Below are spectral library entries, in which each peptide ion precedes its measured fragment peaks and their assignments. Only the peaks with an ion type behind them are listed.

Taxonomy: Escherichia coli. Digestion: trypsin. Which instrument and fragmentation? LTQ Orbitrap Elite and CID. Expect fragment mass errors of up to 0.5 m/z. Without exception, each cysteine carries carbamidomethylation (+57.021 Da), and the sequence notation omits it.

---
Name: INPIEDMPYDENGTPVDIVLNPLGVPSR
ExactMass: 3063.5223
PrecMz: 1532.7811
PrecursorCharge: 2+
mass_to_charge: [515.2, 665.2, 725.4, 726.4, 813.4, 814.3, 839.4, 952.6, 953.6, 1051.5, 1052.6, 1073.4, 1164.6, 1165.8, 1188.4, 1279.6, 1280.5, 1314.3, 1317.6, 1414.5, 1419.1, 1431.4, 1475.8, 1476.7, 1571.5, 1589.5, 1590.4, 1633.7, 1634.8, 1747.8, 1748.7, 1876.7, 1877.9, 1900.8, 1991.9, 1992.9, 1996.7]
h: [207, 41, 831, 377, 77, 38, 394, 246, 127, 256, 148, 40, 143, 88, 48, 285, 91, 37, 45, 82, 55, 73, 1000, 683, 60, 82, 78, 241, 100, 125, 99, 128, 98, 55, 85, 75, 94]
annotation: ["y5+", "b6-NH3+", "y7+", "y7+ M+1", "b7+", "b7+ M+1", "y8+", "y9+", "y9+ M+1", "y10+", "y10+ M+1", "b9+", "y11+", "y11+ M+1", "b10+", "y12+", "y12+ M+1", "y24++", "b11+", "b12-NH3+", "y26++", "b12+", "y14+", "y14+ M+1", "b14-H2O+", "b14+", "b14+ M+1", "y16+", "y16+ M+1", "y17+", "y17+ M+1", "y18+", "y18+ M+1", "b17+", "y19+", "y19+ M+1", "b18-NH3+"]
ID confidence: 0.99

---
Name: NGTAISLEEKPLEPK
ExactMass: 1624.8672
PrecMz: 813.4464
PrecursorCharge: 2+
mass_to_charge: [244.0, 273.1, 326.1, 457.1, 486.3, 544.1, 583.2, 584.4, 677.5, 711.3, 712.3, 768.3, 840.5, 841.6, 915.3, 969.4, 1082.4, 1083.6, 1169.5, 1170.6, 1282.7, 1353.6, 1354.5, 1382.5]
h: [721, 154, 597, 161, 130, 351, 802, 296, 111, 834, 157, 139, 512, 235, 148, 500, 129, 107, 1000, 557, 382, 103, 124, 709]
annotation: ["y2+", "b3+", "b4-H2O+", "b5+", "y4+", "b6+", "y5+", "y5+ M+1", "y12++", "y6+", "y6+ M+1", "b8-H2O+", "y7+", "y7+ M+1", "b9+", "y8+", "y9+", "y9+ M+1", "y10+", "y10+ M+1", "y11+", "y12+", "a13+", "b13+"]
ID confidence: 0.99

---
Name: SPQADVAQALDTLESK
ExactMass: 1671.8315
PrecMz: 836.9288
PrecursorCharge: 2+
mass_to_charge: [345.2, 363.2, 384.2, 481.2, 499.3, 538.4, 577.5, 580.3, 598.2, 651.3, 669.3, 692.2, 797.6, 805.5, 806.6, 868.2, 876.3, 877.5, 981.5, 1004.5, 1005.5, 1075.4, 1076.6, 1174.6, 1175.7, 1289.6, 1290.6, 1292.5, 1360.7, 1361.7]
h: [216, 126, 218, 157, 386, 186, 258, 247, 896, 373, 575, 544, 302, 681, 232, 237, 704, 255, 355, 662, 230, 1000, 691, 544, 132, 348, 166, 119, 392, 141]
annotation: ["y3-H2O+", "y3+", "b4+", "b5-H2O+", "b5+", "y10++", "y5+", "b6-H2O+", "b6+", "b7-H2O+", "b7+", "y6+", "b8+", "y7+", "y7+ M+1", "b9+", "y8+", "y8+ M+1", "b10+", "y9+", "y9+ M+1", "y10+", "y10+ M+1", "y11+", "y11+ M+1", "y12+", "y12+ M+1", "b13-H2O+", "y13+", "y13+ M+1"]
ID confidence: 0.99